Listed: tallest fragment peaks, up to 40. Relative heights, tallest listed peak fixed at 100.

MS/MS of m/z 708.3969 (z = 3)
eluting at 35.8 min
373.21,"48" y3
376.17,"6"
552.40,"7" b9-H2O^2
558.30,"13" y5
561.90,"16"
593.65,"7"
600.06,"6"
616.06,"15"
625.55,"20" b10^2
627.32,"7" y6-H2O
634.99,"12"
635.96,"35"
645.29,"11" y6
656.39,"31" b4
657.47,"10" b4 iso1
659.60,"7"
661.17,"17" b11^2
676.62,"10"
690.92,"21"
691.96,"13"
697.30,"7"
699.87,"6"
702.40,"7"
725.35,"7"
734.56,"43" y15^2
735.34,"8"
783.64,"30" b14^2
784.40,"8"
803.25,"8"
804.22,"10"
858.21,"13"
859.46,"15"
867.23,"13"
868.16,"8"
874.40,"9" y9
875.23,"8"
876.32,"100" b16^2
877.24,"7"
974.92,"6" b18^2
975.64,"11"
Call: K[TMT6plex]VAQPPLSAQATGSGQPTR [strong]
Mods: a TMT 6/10/11-plex tag on K1; Chemical formula: C88[13C]4H156N27[15N]O29; Theoretical neutral mass: 2122.1698 Da; Error: -0.4 ppm; Bond coverage: 7 of 18; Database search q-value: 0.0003; From protein: E3 ubiquitin-protein ligase ZNF598 (ZNF598, Q86UK7); Location: 515-533; Neutral mass: 2122.169 Da; Order not fixed by the main ion series: K1-Q4, P5-Q10, T12-G13, G15-Q16, P17-T18

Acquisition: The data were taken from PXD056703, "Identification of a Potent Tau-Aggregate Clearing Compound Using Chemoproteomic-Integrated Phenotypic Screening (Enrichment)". Material from Homo sapiens was analysed. Live SH-SY5Y cells treated with probe (5 µM) ± competitor (25 µM) 30 min; lysis, CuAAC click to biotin-azide, MeOH/CHCl3 precipitation, reduction/alkylation, streptavidin enrichment, on-bead trypsin digestion, TMT labelling, fractionation; Orbitrap Fusion Lumos. Sample conditions: strain: SH-SY5Y; material: cell lysate; extract: streptavidin enrichment of probe-labelled proteins. The digest was prepared with trypsin. The instrument was Orbitrap Fusion Lumos, and the fragmentation method was CID. Fragment m/z values are accurate only to about 0.5.